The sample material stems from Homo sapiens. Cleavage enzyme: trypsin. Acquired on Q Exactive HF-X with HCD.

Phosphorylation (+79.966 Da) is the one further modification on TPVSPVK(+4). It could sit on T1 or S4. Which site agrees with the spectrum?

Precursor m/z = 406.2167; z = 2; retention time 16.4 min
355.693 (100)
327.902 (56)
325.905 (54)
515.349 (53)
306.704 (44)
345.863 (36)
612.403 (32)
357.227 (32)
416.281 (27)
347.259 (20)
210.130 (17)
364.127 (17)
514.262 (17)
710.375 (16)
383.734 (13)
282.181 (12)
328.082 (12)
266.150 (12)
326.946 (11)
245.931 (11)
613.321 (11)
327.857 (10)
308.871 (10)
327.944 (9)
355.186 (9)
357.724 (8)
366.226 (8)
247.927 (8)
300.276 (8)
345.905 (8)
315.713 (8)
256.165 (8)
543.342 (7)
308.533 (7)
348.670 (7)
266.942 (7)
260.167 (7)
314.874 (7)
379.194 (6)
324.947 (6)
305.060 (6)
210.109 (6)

The modification resides on S4; written in full, TPVS(ph)PVK(+4). Evidence: y6++ at 355.693, y4+ at 514.262 and y6+ at 710.375. Fits S4. Does not fit T1.

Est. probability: 0.99
Peak labels:
- y6-H3PO4++, 306.704
- y3+, 347.259
- y6++, 355.693
- parent-H3PO4++, 357.227
- internal-PVS(ph), 364.127
- y4-H3PO4+, 416.281
- y4+, 514.262
- y5-H3PO4+, 515.349
- y6-H3PO4+, 612.403
- y5+, 613.321
- y6+, 710.375